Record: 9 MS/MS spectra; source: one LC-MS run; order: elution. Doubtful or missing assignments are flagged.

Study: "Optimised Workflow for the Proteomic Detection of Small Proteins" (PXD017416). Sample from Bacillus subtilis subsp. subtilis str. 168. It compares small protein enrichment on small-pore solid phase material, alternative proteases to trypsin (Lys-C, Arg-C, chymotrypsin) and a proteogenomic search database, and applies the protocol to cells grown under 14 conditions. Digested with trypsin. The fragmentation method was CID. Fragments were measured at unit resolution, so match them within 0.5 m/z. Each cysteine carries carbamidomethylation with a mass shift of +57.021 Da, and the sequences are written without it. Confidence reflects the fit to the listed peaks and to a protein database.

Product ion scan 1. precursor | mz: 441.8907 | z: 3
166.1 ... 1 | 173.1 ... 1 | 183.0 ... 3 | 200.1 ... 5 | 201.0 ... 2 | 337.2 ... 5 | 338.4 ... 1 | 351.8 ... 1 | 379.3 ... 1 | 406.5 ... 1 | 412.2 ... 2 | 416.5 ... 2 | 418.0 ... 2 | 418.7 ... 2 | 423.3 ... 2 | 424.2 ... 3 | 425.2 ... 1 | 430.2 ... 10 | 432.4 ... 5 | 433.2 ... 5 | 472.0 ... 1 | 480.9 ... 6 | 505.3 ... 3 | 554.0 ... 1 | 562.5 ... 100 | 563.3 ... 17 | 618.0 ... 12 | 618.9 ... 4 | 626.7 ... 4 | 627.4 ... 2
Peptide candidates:
#1 AQ[Deamidated]YEEIAQRSK (prob. 55%)
#2 AQYEEIAQ[Deamidated]RSK (prob. 30%)
#3 AQYEEIAQRSK with an M+1 precursor (prob. 10%)
From protein: Keratin, type II cytoskeletal 2 epidermal (KRT2, P35908)
Protein's organism: Homo sapiens
Ions assigned (best match): y8++ (480.9) | y9++ (562.5) | y10-H2O++ (618.0) | y10++ (626.7)

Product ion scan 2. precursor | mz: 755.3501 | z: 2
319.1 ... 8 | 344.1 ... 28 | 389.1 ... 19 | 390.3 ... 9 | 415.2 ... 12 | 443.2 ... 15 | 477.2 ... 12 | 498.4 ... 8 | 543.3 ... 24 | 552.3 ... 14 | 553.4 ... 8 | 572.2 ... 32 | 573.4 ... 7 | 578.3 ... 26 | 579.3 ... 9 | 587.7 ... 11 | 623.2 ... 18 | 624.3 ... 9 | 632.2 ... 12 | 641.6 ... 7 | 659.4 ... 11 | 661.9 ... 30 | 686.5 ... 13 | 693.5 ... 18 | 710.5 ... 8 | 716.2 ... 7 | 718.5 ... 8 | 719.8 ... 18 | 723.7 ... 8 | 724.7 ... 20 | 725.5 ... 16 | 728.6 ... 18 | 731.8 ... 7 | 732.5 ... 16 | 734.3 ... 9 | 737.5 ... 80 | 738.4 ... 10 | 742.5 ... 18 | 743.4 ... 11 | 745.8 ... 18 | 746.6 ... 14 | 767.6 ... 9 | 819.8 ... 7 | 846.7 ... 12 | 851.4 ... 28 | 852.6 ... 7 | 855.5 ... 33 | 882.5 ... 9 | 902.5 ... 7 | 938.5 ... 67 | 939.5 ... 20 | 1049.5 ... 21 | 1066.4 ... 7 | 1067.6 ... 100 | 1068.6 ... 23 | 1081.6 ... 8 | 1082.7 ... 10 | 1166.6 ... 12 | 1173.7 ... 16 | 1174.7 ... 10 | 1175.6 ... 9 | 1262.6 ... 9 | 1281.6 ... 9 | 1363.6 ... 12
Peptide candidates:
#1 DLN[Deamidated]VESTGDTSAATK (prob. 95%)
Formula: C60H100N16O29
Bond coverage: 12 of 14
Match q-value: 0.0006
From protein: Large ribosomal subunit protein uL18 (rplR, P46899)
Protein's organism: Bacillus subtilis
Ions assigned: y3+ (319.1) | b3+ (344.1) | y4+ (390.3) | a4+ (415.2) | b4+ (443.2) | y5+ (477.2) | b5+ (572.2) | b5+ iso1 (573.4) | y6+ (578.3) | y6+ iso1 (579.3) | y13++ (641.6) | b6+ (659.4) | y7+ (693.5) | y9+ (851.4) | y9+ iso1 (852.6) | y10+ (938.5) | y10+ iso1 (939.5) | y11-H2O+ (1049.5) | y11+ (1067.6) | y11+ iso1 (1068.6) | y12+ (1166.6) | b13+ (1262.6) | y13+ (1281.6) | b14+ (1363.6)

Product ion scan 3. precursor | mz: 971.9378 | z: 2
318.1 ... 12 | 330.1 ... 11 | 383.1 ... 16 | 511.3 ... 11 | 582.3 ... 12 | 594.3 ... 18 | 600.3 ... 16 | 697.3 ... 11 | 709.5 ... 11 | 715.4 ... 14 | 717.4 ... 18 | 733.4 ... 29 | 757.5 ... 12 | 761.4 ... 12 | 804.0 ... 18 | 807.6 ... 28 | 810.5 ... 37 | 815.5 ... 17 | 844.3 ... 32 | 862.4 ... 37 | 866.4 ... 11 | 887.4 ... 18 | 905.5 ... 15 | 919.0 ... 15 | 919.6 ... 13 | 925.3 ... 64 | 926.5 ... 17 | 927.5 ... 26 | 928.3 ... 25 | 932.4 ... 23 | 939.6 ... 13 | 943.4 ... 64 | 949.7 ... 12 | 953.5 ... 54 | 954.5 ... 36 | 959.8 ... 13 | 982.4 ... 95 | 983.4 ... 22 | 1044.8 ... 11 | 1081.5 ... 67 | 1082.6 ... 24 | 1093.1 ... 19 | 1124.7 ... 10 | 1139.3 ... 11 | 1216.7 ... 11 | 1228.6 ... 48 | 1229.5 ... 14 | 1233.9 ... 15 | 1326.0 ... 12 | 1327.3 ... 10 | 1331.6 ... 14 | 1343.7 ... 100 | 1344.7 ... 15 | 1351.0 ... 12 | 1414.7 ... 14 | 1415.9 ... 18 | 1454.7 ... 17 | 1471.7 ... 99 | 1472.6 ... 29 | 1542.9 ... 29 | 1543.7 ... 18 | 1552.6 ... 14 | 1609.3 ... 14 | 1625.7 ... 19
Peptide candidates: none found

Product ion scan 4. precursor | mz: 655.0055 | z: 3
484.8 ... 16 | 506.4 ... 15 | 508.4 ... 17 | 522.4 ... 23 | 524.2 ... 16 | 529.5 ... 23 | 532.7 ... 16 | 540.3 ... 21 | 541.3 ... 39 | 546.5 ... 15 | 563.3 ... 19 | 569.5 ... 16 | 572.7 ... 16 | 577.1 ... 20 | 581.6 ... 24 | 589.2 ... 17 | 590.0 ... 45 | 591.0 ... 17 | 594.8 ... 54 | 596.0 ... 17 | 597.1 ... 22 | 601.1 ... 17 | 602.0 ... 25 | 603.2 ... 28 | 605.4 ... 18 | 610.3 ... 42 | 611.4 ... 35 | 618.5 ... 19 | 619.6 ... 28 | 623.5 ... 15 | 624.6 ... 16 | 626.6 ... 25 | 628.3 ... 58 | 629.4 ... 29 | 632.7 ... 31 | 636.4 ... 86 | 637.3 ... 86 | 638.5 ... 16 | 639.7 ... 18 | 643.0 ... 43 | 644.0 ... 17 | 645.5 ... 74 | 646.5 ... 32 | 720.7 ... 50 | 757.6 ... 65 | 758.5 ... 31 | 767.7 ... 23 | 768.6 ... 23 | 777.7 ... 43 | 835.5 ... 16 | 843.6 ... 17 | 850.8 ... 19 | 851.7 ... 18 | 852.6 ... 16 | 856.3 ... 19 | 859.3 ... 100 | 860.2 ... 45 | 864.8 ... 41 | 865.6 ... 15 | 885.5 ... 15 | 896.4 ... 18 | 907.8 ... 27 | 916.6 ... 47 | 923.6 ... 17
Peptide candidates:
#1 MNYN[Deamidated]IRGENIEVTPALK (prob. 45%)
#2 MN[Deamidated]YNIRGENIEVTPALK (prob. 20%)
#3 MNYNIRGEN[Deamidated]IEVTPALK (prob. 20%)
The fragments leave the site open.
From protein: Ribosome hibernation promotion factor (yvyD, P28368)
Protein's organism: Bacillus subtilis
Ions assigned (best match): b4+ (524.2) | y5+ (529.5) | y6+ (628.3) | y6+ iso1 (629.4) | b5+ (637.3) | b5+ iso1 (638.5) | y13++ (720.7) | y7+ (757.6) | y7+ iso1 (758.5) | y16++ (916.6)

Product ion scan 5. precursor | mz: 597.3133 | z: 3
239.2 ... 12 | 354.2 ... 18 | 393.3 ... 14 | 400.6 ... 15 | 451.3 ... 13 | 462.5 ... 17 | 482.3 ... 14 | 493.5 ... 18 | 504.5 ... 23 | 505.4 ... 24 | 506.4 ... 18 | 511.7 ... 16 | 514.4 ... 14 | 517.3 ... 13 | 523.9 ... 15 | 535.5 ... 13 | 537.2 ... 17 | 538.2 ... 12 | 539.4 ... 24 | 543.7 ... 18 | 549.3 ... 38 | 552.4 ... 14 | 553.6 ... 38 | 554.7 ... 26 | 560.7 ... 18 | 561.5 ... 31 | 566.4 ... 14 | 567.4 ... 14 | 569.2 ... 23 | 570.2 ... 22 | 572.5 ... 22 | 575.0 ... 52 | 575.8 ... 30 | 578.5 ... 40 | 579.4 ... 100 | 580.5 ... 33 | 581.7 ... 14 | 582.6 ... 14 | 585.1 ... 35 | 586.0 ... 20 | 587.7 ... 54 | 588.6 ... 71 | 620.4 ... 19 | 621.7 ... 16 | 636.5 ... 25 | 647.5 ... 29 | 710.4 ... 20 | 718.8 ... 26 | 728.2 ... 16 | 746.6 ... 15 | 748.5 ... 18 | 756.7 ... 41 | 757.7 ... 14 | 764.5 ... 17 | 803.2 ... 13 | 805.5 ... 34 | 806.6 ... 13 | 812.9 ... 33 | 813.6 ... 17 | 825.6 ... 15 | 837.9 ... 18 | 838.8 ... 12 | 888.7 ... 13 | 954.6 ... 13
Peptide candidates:
#1 ANPAPPVGPALGQAGVNIM[Oxidation] (prob. 85%)
Formula: C78H128N22O24S
Bond coverage: 10 of 18
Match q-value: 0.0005
From protein: Large ribosomal subunit protein uL11 (rplK, Q06796)
Protein's organism: Bacillus subtilis
Ions assigned: b4+ (354.2) | y3+ (393.3) | b5+ (451.3) | b11++ (493.5) | y5+ (549.3) | y6+ (620.4) | b14++ (621.7) | b7+ (647.5) | y7+ (748.5) | b17++ (756.7) | y8+ (805.5) | y8+ iso1 (806.6) | b18++ (812.9)

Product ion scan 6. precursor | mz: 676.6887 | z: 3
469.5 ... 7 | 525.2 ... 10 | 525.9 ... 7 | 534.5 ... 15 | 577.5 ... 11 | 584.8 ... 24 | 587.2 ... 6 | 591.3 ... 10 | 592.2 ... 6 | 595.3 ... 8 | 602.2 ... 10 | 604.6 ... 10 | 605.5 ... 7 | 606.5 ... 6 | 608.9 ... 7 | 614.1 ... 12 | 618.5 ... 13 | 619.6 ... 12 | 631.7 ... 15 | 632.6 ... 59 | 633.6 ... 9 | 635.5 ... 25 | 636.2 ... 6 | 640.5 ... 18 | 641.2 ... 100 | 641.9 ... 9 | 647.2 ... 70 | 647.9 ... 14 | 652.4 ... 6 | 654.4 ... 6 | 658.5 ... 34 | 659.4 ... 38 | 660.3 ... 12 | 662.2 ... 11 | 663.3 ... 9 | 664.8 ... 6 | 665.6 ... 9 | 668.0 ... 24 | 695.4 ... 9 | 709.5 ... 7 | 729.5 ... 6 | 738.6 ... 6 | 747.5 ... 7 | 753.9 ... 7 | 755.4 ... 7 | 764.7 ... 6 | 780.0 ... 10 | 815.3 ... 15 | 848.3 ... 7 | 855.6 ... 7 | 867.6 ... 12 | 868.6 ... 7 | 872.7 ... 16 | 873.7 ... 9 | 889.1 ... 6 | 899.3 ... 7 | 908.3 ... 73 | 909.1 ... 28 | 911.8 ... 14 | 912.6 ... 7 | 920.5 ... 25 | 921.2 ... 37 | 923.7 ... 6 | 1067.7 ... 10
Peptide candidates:
#1 LLEIPSDVTVTLNDNNTVA (prob. 70%)
Ions assigned: b10++ (534.5) | b11++ (584.8) | b12-H2O++ (632.6) | b12++ (641.2) | b8+ (867.6) | b8+ iso1 (868.6) | b17++ (920.5) | b10+ (1067.7)

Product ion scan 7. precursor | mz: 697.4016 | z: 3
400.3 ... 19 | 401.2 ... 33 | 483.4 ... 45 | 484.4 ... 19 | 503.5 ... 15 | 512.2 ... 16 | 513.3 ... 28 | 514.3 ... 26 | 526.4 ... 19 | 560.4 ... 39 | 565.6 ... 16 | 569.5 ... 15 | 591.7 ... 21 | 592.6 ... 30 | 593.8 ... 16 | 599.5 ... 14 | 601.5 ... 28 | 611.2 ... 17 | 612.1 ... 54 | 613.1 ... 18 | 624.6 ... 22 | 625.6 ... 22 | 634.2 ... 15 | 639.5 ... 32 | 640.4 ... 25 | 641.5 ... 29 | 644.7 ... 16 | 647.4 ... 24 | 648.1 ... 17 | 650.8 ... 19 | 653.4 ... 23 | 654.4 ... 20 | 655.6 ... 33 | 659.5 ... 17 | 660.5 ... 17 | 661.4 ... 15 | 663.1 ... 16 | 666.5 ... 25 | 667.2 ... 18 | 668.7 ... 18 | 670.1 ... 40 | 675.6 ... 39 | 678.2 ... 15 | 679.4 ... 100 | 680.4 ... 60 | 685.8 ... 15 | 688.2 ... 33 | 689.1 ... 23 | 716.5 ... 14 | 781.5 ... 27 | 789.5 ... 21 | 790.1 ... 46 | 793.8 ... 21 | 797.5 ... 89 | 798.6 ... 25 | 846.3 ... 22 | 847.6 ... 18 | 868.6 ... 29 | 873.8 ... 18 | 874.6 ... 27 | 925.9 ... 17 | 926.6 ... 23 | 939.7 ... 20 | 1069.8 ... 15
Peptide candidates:
#1 NGDLIPVTVIEAAPNVVLQK (prob. 50%)
Ions assigned: b4+ (400.3) | b5+ (513.3) | y11++ (591.7) | b12++ (612.1) | b13++ (647.4) | y15++ (789.5) | y7+ (797.5) | y7+ iso1 (798.6) | y16++ (846.3) | y8+ (868.6) | y9+ (939.7)

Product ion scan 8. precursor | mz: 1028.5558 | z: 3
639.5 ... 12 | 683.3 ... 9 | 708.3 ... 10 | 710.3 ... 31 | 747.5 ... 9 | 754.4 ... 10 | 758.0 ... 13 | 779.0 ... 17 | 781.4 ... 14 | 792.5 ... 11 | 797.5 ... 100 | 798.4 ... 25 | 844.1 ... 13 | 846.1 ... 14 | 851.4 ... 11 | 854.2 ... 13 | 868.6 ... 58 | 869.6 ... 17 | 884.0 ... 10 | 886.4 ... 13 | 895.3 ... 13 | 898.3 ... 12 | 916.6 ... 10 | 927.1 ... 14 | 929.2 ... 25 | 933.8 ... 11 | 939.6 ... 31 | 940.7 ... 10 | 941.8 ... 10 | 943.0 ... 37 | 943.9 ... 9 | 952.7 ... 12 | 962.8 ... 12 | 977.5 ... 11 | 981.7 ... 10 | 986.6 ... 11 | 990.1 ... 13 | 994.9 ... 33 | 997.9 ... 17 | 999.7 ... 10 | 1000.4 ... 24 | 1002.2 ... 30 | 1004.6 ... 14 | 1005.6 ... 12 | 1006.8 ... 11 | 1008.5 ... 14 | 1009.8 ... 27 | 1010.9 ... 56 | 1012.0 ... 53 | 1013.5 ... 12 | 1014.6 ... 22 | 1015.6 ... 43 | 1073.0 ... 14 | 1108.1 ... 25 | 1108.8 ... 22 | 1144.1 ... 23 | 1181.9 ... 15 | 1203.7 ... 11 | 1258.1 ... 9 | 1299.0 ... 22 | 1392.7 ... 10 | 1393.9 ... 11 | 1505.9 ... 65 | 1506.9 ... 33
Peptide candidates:
#1 IGM[Oxidation]TQVFAENGDLIPVTVIEAAPNVVLQK with an M+1 precursor (prob. 50%)
#2 IGM[Oxidation]TQVFAEN[Deamidated]GDLIPVTVIEAAPNVVLQK (prob. 5%)
Ions assigned (best match): y7+ (797.5) | y7+ iso1 (798.4) | y16++ (846.1) | b16++ or y8-NH3+ (851.4) | y8+ (868.6) | y8+ iso1 (869.6) | y9+ (939.6) | y9+ iso1 (940.7) | b21++ (1108.1) | y11+ (1181.9) | b25++ (1299.0) | b13+ (1392.7) | b14+ (1505.9) | b14+ iso1 (1506.9)

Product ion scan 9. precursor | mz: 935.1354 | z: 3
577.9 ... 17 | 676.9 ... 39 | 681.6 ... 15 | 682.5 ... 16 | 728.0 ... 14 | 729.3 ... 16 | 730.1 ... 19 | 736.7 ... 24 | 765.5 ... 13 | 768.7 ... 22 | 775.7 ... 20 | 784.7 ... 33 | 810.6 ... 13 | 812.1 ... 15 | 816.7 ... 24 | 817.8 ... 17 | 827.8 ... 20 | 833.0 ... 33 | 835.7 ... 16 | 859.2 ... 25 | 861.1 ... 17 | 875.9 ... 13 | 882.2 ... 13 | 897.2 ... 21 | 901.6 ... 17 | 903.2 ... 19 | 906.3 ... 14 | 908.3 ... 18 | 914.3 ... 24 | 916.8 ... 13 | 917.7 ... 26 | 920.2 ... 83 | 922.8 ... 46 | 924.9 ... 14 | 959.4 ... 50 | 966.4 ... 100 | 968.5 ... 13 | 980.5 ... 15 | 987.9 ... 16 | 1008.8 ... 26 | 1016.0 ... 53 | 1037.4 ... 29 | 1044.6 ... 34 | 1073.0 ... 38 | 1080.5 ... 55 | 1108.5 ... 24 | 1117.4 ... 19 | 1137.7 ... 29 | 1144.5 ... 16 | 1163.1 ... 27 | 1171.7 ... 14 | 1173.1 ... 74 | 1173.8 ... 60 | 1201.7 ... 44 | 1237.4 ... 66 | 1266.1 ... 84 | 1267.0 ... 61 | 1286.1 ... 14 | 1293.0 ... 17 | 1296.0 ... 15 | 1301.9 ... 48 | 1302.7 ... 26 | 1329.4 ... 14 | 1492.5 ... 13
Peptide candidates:
#1 SLEEGQEVSFEIVEGNRGPQASN[Deamidated]VVK (prob. 45%)
#2 SLEEGQEVSFEIVEGNRGPQ[Deamidated]ASNVVK (prob. 20%)
#3 SLEEGQEVSFEIVEGN[Deamidated]RGPQASNVVK (prob. 20%)
The fragments leave the site open.
Ions assigned (best match): y7-NH3+ (729.3) | y15++ (784.7) | y25+++ (906.3) | y17++ (922.8) | b9+ (959.4) | y18++ (966.4) | y19++ (1016.0) | y20++ (1080.5) | y21++ (1144.5) | y22++ or b22++ (1173.1) | y23++ (1237.4) | y24++ (1301.9) | b25++ (1329.4)